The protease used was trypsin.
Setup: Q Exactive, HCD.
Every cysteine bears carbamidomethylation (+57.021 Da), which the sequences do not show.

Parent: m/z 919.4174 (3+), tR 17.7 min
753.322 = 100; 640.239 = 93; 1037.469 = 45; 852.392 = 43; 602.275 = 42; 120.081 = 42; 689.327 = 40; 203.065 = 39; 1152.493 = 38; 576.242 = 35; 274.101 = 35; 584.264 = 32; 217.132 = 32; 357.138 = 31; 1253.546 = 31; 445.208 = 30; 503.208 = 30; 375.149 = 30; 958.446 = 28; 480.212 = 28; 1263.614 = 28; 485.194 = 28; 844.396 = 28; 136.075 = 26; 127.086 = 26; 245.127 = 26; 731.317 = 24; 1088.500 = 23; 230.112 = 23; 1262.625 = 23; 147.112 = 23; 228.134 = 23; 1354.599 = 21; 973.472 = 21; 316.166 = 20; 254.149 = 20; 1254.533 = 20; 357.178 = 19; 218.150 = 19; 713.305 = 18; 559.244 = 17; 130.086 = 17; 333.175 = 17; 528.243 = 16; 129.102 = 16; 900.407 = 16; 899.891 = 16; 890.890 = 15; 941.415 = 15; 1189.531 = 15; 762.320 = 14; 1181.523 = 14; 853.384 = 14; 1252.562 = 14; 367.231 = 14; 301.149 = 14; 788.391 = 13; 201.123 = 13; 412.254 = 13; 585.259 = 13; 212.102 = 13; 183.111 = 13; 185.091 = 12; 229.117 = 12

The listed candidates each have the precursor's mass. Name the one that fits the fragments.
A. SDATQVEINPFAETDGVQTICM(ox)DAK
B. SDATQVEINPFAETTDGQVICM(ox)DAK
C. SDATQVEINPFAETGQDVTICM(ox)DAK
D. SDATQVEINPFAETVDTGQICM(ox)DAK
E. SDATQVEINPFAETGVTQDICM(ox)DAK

B, which is SDATQVEINPFAETTDGQVICM(ox)DAK. How many b and y ions does each candidate match? 17 for A, 20 for B, 17 for C, 17 for D and 17 for E.

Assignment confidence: 0.99
Fragment matches: F immonium (120.081) | y1-H2O (129.102) | y1-NH3 (130.086) | y1 (147.112) | y2-NH3 (201.123) | b2 (203.065) | internal-NP (212.102) | internal-PF-CO (217.132) | y2 (218.150) | internal-QV (228.134) | internal-VE (229.117) | internal-TQ (230.112) | internal-PF (245.127) | b3 (274.101) | internal-ATQ (301.149) | internal-PFA (316.166) | y3 (333.175) | b4-H2O (357.138) | internal-QVE (357.178) | b4 (375.149) | internal-PFAE (445.208) | y4 (480.212) | b5-H2O (485.194) | b5 (503.208) | y5-CH4SO (576.242) | b6-H2O (584.264) | b6 (602.275) | y5 (640.239) | y6-CH4SO (689.327) | b7-H2O (713.305) | b7 (731.317) | y6 (753.322) | y7-CH4SO (788.391) | b8 (844.396) | y7 (852.392) | y16-H2O++ (890.890) | y16++ (899.891) | b9-NH3 (941.415) | b9 (958.446) | y9-CH4SO (973.472) | y9 (1037.469) | y10-CH4SO (1088.500) | y10 (1152.493) | y11 (1253.546) | y12 (1354.599)